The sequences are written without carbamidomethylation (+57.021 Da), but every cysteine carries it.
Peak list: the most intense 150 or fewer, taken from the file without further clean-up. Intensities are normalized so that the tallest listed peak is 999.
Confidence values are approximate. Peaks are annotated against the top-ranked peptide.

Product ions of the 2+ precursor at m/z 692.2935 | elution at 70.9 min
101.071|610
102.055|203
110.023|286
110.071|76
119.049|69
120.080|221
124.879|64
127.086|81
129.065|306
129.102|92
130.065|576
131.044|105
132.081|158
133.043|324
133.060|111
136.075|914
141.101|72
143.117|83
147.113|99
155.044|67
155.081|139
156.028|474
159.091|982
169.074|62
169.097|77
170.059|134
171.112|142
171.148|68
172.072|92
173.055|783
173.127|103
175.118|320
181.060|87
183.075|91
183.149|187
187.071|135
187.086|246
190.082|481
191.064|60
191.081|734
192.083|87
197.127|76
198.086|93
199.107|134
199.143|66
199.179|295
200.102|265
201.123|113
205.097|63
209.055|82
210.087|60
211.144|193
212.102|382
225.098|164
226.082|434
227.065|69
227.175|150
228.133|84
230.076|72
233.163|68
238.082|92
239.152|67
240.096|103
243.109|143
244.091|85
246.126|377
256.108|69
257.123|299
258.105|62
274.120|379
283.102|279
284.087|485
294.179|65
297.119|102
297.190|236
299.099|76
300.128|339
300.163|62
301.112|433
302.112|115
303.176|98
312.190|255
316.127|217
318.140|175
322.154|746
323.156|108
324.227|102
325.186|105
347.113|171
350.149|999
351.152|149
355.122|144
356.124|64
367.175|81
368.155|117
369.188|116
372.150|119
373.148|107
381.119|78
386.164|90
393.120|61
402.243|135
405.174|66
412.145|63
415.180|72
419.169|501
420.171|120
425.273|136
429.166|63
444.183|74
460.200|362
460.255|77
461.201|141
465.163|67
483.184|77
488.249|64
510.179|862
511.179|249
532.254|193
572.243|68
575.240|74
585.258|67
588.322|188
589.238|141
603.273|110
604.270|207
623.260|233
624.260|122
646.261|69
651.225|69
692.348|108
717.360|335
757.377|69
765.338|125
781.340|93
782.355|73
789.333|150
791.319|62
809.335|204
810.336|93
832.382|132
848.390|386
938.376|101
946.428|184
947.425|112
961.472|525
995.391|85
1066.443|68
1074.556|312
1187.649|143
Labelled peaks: 190.082 y2 +NG | 318.140 y3 +Q | 575.240 y6 +EGA | 350.149 b2 +YW | 510.179 b3 +C | 623.260 b4 +L | 809.335 b5 +W | 938.376 b6 +E | 995.391 b7 +G | 1066.443 b8 +A | 172.072 y2-H2O | 173.055 y2-NH3 | 300.128 y3-H2O | 301.112 y3-NH3 | 372.150 y4-NH3 | 429.166 y5-NH3 | 791.319 b5-H2O | 322.154 a2 | 781.340 a5 | 240.096 EGA-H2O internal | 257.123 GAQ internal | 258.105 EGA internal | 373.148 WEG internal | 386.164 EGAQ internal | 444.183 WEGA internal | 460.200 WCL internal | 589.238 CLWE internal | 101.071 immonium Q | 102.055 immonium E | 133.043 immonium C(cam) | 136.075 immonium Y | 159.091 immonium W | 302.112 y3-NH3 M+1 | 323.156 a2 M+1 | 351.152 b2 M+1 | 461.201 WCL internal M+1 | 511.179 b3 M+1 | 624.260 b4 M+1 | 810.336 b5 M+1
First choice: YWCLWEGAQNG
Posterior probability: 0.99
Molecular formula: C63H82N16O18S
Calculated mass: 1382.5714 Da
Precursor error: +0.8 ppm
Matched intensity: 39%
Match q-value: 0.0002
Taxon: Homo sapiens
Observed mass: 1382.572 Da
Cleavage: one end was not made by the enzyme
Order taken from the database: Y1-W2, N10-G11

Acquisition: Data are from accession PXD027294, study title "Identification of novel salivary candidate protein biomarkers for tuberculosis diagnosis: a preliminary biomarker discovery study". Sampled organism(s): Homo sapiens. Experimental condition: material: saliva. Proteolysis was carried out with trypsin. The measurements used Q Exactive as the mass spectrometer and HCD for fragmentation.